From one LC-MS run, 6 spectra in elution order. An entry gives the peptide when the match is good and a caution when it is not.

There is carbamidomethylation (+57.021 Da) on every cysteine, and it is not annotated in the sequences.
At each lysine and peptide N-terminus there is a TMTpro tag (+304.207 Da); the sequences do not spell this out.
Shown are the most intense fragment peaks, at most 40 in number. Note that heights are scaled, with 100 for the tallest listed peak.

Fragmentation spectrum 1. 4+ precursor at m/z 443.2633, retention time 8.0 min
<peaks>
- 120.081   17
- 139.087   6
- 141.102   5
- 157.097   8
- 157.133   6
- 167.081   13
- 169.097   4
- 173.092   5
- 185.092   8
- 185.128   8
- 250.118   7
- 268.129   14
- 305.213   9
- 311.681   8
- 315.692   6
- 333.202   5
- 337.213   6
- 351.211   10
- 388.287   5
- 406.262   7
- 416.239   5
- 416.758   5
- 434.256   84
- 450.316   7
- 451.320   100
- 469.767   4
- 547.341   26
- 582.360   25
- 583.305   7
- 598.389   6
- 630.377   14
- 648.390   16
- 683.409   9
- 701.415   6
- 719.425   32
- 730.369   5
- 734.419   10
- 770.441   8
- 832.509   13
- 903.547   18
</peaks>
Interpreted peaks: 141.102 is internal AP-28, 157.097 is internal PS-28, 157.133 is internal AL-28, 167.081 is internal PS-18, 169.097 is internal AP, 173.092 is internal TA, 185.092 is internal PS, 185.128 is internal AL, 305.213 is cleaved tag, 333.202 is y3-18^2, 406.262 is a1, 434.256 is b1, 451.320 is y1, 469.767 is y6^2, 547.341 is b2, 582.360 is y2, 630.377 is b3-18, 648.390 is b3, 683.409 is y3, 701.415 is b4-18, 719.425 is b4, 770.441 is y4, 832.509 is b5, 903.547 is b6
Candidate sequences:
- EITALAPSTMK (almost certain)
Modified residues: only the fixed ones
Stretches of unproven order: none

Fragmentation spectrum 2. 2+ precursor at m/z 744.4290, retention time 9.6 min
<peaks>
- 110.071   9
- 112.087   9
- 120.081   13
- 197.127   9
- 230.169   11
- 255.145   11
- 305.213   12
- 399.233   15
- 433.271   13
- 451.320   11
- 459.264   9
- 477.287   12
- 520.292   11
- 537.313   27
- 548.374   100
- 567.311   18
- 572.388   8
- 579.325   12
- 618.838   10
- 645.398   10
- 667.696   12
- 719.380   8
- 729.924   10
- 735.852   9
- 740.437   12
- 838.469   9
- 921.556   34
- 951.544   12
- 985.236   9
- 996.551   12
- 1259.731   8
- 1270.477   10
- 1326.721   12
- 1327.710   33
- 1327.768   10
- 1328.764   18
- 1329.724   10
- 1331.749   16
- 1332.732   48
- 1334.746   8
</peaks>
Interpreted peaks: 112.087 is Imm-R-17, 120.081 is Imm-F, 255.145 is y2-17, 305.213 is cleaved tag, 520.292 is y5-17, 537.313 is y5, 567.311 is b2, 838.469 is b5, 921.556 is y9, 951.544 is b6
Candidate sequences:
- FDLTGIPPAPR (more likely than not)

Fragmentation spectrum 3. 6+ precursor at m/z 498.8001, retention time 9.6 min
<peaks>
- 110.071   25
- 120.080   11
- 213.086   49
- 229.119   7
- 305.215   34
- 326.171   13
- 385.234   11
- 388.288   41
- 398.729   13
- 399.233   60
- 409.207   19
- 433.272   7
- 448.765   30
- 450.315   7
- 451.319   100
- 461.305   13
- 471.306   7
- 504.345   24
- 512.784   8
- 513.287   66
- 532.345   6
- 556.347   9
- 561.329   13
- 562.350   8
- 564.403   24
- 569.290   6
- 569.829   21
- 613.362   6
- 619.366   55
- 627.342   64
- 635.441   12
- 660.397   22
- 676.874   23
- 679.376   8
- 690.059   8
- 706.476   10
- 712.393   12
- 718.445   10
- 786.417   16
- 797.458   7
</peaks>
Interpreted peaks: 110.071 is Imm-H, 213.086 is internal PD, 229.119 is internal VE, 305.215 is cleaved tag, 326.171 is internal PDL, 399.233 is b4^2, 433.272 is b1, 448.765 is b5^2, 451.319 is y1, 504.345 is internal AK, 513.287 is b6^2, 561.329 is b2, 564.403 is y2, 569.290 is internal PDLTAA, 569.829 is b7^2, 619.366 is b11^3, 627.342 is b8^2, 635.441 is y3, 660.397 is b3, 676.874 is b9^2, 690.059 is b13^3, 706.476 is y4, 712.393 is b10^2, 718.445 is internal DVAK, 797.458 is b4
Candidate sequences:
- QQVHVELDVAKPDLTAALK (almost certain)
Modified residues: only the fixed ones
Source protein: Glial fibrillary acidic protein (GFAP, P14136)
Stretches of unproven order: P12-D13, L14-T15

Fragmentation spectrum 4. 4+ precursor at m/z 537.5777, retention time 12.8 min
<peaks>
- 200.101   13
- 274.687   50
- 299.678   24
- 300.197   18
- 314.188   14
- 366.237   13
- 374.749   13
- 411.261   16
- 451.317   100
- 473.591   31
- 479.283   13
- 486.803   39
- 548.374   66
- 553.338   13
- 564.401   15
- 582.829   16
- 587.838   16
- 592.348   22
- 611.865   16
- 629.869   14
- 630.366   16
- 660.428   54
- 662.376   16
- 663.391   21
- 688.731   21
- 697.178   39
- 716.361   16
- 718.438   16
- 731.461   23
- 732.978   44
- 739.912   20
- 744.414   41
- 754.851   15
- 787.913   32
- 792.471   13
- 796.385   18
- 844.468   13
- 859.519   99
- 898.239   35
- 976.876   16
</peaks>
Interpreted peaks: 274.687 is y2^2, 451.317 is y1, 548.374 is y2, 660.428 is b3, 663.391 is y3, 731.461 is b4, 859.519 is b5
Candidate sequences:
- LLEAQIATGGIIDPK (highly likely)
Modified residues: only the fixed ones
Source protein: Desmoplakin (DSP, P15924)
Stretches of unproven order: L1-E3, I6-I12

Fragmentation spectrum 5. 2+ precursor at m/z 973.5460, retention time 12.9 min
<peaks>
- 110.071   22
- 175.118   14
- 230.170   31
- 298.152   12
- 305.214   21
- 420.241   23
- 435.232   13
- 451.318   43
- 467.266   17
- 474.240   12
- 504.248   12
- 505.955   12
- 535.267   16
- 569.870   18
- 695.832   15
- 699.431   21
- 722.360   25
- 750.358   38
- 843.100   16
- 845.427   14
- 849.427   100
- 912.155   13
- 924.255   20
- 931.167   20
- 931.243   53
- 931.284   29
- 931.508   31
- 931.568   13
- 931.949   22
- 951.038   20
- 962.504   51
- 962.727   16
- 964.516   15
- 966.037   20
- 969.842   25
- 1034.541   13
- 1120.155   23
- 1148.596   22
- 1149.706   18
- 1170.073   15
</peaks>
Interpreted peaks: 305.214 is cleaved tag, 420.241 is b1, 451.318 is y1, 535.267 is b2, 699.431 is y3, 722.360 is a5, 750.358 is b5, 849.427 is b6, 962.504 is b7, 1148.596 is b8
Candidate sequences:
- DDGSAVIWVTFK (almost certain)
Modified residues: only the fixed ones
Source protein: Coactosin-like protein (COTL1, Q14019)
Stretches of unproven order: G3-A5, T10-F11

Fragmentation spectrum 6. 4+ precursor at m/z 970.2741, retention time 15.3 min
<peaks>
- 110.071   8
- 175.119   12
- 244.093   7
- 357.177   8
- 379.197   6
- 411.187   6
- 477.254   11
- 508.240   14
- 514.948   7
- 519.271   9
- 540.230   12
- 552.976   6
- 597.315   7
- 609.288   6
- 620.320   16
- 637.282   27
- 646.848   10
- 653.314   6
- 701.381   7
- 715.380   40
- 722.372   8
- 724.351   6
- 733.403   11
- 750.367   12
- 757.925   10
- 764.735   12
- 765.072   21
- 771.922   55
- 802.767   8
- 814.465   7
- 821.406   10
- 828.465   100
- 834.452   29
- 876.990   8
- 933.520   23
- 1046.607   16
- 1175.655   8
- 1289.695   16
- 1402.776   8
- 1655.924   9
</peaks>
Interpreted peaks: 110.071 is Imm-H, 175.119 is y1, 244.093 is internal NE, 357.177 is internal LNE, 379.197 is internal PPPS, 411.187 is internal PPSE, 477.254 is b10^3, 508.240 is internal PPPSE, 514.948 is b11^3, 519.271 is y4, 540.230 is internal PPSEE, 597.315 is b8^2, 620.320 is y5, 637.282 is internal PPPSEE, 646.848 is b9^2, 653.314 is internal PPSEEL, 715.380 is b10^2, 733.403 is y6, 764.735 is b18^3, 765.072 is b18^3 iso1, 771.922 is b11^2, 828.465 is b12^2, 834.452 is y7, 876.990 is b13^2, 933.520 is y8, 1046.607 is y9, 1175.655 is y10, 1289.695 is y11, 1402.776 is y12, 1655.924 is b12
Candidate sequences:
- SGNTFRPEVHLLPPPSEELALNELVTLTCLAR (almost certain)
Modified residues: only the fixed ones
Stretches of unproven order: S1-E8, P14-E18, L19-A20, C29-A31

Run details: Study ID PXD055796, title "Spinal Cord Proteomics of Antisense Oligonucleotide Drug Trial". The analysed material came from Homo sapiens. Recorded for this sample: run type: fraction series; material: spinal cord tissue; extract: high-pH reversed-phase peptide fraction; fraction: 06. Cleavage enzyme: trypsin. Which instrument and fragmentation? Orbitrap Astral and HCD.